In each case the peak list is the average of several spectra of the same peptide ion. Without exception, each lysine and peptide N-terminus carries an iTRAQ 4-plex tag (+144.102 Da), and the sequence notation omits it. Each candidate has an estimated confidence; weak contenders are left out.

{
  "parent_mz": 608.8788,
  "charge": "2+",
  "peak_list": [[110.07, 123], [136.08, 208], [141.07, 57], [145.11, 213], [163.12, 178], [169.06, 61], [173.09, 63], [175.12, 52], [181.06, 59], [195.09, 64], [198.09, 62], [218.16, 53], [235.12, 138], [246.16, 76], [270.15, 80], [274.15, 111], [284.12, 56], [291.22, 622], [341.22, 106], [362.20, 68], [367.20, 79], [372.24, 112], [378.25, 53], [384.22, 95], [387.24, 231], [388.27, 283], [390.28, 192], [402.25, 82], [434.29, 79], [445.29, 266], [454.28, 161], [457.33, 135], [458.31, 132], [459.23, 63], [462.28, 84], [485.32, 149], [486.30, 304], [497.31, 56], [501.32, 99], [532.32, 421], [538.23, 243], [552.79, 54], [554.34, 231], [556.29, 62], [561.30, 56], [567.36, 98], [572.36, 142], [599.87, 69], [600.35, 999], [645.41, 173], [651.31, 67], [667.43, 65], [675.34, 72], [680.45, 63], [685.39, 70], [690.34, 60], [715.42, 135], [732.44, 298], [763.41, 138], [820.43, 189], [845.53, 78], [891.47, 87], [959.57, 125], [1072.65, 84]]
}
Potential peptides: {"LNLSLSGPK": 0.99}
Modified residues: only the fixed ones; Monoisotopic mass: 1215.7431 Da; Explained intensity: 37%; Bond coverage: 8 of 8; Residues the ladder does not order: none
Fragment assignments: 145.11 is cleaved tag, 291.22 is y1, 372.24 is b2, 388.27 is y2, 445.29 is y3, 457.33 is a3, 485.32 is b3, 532.32 is y4, 554.34 is b4-H2O, 572.36 is b4, 599.87 is precursor-H2O²⁺, 645.41 is y5, 667.43 is b5-H2O, 732.44 is y6, 845.53 is y7, 959.57 is y8

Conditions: Sample species: Plasmodium falciparum. How were the ions fragmented? By HCD.